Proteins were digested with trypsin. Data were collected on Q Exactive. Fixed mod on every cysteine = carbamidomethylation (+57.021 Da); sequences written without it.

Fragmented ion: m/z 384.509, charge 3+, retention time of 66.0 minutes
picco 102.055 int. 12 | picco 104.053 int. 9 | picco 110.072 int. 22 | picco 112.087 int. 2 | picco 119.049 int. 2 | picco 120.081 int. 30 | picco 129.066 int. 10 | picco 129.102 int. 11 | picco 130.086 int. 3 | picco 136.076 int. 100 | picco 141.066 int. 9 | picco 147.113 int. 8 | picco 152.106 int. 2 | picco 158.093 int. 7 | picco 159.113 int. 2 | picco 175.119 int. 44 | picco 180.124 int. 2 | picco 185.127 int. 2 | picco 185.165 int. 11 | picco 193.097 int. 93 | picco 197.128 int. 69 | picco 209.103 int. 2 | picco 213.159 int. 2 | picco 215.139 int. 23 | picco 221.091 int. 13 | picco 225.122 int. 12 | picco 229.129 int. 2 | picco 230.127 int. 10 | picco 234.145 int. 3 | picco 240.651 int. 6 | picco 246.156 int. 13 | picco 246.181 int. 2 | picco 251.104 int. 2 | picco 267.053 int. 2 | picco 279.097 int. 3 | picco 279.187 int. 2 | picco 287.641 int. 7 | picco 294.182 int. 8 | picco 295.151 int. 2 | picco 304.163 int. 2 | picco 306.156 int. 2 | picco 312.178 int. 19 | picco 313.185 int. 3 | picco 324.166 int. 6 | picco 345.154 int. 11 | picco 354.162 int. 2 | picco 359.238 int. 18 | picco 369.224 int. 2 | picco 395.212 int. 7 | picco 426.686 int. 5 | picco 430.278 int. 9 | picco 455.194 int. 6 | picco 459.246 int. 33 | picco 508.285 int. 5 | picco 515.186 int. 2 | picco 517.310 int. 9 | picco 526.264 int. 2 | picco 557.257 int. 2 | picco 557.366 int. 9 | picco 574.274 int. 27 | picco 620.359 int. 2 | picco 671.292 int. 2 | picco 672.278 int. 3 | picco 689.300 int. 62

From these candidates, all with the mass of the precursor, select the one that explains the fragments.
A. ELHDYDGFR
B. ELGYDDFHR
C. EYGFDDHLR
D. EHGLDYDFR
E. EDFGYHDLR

The answer is B. Matches (b and y ions) = 2 for A, 10 for B, 1 for C, 1 for D and 1 for E.

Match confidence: 99%
Ion assignments: 175.119 = y1, 312.178 = y2, 459.246 = y3, 230.127 = y3++, 574.274 = y4, 287.641 = y4++, 689.300 = y5, 345.154 = y5++, 426.686 = y6++, 455.194 = y7++, 158.093 = y1-NH3, 295.151 = y2-NH3, 671.292 = y5-H2O, 672.278 = y5-NH3, 225.122 = b2-H2O, 102.055 = a1, 215.139 = a2, 193.097 = int GY-CO, 221.091 = int GY, 251.104 = int YD-CO, 279.097 = int YD, 515.186 = int DDFH, 110.072 = immonium H, 112.087 = immonium R-NH3, 120.081 = immonium F, 136.076 = immonium Y